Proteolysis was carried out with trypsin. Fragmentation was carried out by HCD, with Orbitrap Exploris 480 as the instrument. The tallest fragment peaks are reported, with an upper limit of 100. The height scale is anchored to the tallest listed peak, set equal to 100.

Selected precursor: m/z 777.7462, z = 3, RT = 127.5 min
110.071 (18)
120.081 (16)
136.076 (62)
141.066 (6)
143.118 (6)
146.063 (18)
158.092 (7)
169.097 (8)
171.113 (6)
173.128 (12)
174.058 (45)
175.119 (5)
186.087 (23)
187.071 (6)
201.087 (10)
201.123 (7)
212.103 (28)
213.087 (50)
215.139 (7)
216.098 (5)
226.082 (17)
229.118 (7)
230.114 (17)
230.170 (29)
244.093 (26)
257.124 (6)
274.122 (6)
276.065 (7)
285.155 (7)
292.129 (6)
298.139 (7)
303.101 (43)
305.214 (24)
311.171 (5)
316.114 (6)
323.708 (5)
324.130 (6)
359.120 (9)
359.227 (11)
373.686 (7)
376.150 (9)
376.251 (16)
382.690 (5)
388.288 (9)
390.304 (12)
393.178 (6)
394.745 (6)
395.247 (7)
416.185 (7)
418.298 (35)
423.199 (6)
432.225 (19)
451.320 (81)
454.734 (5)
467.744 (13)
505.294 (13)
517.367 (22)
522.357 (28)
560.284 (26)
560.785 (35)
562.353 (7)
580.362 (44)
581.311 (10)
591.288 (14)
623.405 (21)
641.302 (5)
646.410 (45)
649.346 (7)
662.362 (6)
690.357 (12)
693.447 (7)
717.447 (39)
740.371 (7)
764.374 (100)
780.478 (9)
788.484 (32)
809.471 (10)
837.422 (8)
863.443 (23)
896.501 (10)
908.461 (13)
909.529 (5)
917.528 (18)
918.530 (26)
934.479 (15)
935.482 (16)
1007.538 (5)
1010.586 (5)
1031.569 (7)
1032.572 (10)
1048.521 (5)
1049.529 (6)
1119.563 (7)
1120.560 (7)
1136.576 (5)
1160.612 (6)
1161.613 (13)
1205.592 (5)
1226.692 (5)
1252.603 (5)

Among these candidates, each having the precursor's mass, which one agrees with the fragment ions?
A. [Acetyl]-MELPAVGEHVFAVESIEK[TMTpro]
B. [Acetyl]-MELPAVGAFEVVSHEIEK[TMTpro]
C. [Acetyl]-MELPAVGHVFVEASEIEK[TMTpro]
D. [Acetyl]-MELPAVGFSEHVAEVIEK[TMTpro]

Best fit: A

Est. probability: 99%
Peaks accounted for: 451.320 (y1); 580.362 (y2); 693.447 (y3); 780.478 (y4); 909.529 (y5); 1226.692 (y8); 174.058 (b1); 303.101 (b2); 416.185 (b3); 740.371 (b7); 1252.603 (b11); 562.353 (y2-H2O); 146.063 (a1); 324.130 (internal-GEH); 423.199 (internal-VGEH); 591.288 (internal-PAVGEH); 110.071 (immonium H); 120.081 (immonium F); 305.214 (whole tag)
Likely interfering peptide: [TMTpro]-AEGSDVANAVLDGADC[Carbamidomethyl]IMLSGETAK[TMTpro] [z=4] - 505.294 (b2); 522.357 (y2); 623.405 (y3); 649.346 (b4); 764.374 (b5); 809.471 (y5); 863.443 (b6); 896.501 (y6); 934.479 (b7); 1048.521 (b8); 1119.563 (b9)